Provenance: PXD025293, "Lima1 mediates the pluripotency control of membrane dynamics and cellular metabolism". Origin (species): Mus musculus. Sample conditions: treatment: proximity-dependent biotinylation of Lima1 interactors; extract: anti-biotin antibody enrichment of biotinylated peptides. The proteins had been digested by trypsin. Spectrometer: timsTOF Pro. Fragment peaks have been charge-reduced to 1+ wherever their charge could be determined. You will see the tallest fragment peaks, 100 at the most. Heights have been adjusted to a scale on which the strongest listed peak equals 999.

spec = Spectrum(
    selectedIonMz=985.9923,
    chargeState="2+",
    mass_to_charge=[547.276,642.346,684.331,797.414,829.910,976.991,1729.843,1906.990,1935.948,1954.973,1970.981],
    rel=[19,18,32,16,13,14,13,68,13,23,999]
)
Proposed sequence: LQATLDM[Oxidation]QSGIIHAAEEK
Probability correct: 90%
Not ruled out: none in contention
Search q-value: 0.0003
Protein match: 26S proteasome non-ATPase regulatory subunit 11 (Psmd11, Q8BG32)
Residues: 206-223
Peak assignments: y5 at 547.28 | b6 at 642.35 | y6 at 684.33 | y7 at 797.41 | y15(2+) at 829.91 | precursor-H2O(2+) at 976.99 | y16 at 1729.84 | precursor at 1970.98